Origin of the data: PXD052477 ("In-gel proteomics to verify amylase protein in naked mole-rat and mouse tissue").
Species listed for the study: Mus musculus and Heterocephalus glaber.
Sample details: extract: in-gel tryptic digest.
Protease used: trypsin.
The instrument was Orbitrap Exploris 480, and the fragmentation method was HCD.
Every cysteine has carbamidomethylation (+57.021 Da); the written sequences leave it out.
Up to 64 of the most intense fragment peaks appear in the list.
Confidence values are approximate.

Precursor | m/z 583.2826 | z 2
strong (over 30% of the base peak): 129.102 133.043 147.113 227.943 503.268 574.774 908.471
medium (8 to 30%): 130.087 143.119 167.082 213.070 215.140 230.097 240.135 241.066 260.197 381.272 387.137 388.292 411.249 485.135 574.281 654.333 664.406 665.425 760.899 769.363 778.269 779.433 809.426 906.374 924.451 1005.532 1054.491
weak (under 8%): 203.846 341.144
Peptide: CPEDFEKLK [99%]
Formula: C51H80N12O17S
Theoretical neutral mass: 1164.5485 Da
Precursor error: +1.8 ppm
Explained intensity: 58%
Backbone bonds with an ion: 7 of 8
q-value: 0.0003
Neutral mass: 1164.551 Da
Order not fixed by the main ion series: F5-E6
Marked peaks:
  129.102 y1-H2O+
  130.087 y1-NH3+
  133.043 a1+
  147.113 y1+
  230.097 a2+
  260.197 y2+
  387.137 b3+
  388.292 y3+
  503.268 y8++
  574.281 parent-H2O++
  574.774 parent-NH3++
  664.406 y5+
  778.269 b6+
  779.433 y6+
  906.374 b7+
  908.471 y7+
  1005.532 y8+